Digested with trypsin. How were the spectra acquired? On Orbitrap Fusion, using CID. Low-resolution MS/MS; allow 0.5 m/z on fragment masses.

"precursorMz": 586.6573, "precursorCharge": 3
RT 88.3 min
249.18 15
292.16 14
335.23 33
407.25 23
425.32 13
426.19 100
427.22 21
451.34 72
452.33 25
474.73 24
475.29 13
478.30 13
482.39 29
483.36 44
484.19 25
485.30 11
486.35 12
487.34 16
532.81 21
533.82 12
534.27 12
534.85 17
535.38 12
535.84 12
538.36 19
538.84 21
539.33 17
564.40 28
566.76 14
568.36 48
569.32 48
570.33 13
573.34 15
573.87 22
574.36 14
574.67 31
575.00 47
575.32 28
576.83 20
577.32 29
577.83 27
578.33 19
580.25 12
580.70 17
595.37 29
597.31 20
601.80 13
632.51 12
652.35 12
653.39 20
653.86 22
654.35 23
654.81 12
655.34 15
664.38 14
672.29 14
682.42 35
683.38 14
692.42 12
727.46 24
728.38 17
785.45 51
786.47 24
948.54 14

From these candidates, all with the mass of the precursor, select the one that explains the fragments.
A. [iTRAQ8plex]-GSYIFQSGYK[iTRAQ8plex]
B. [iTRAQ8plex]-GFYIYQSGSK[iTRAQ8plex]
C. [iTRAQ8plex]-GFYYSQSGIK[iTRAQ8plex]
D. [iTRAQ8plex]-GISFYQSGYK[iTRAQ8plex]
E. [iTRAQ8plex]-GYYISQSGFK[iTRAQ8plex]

Candidate B.

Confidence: confident
Annotation: 451.34 y(1); 452.33 y(1) 13C; 474.73 b(5)²⁺; 487.34 y(6)²⁺; 538.36 y(2); 538.84 b(6)²⁺; 577.32 y(3)-H2O; 595.37 y(3); 654.35 b(9)²⁺ or b(3)-H2O; 664.38 y(4)-H2O; 672.29 b(3); 682.42 y(4); 683.38 y(4) 13C; 785.45 b(4); 786.47 b(4) 13C; 948.54 b(5)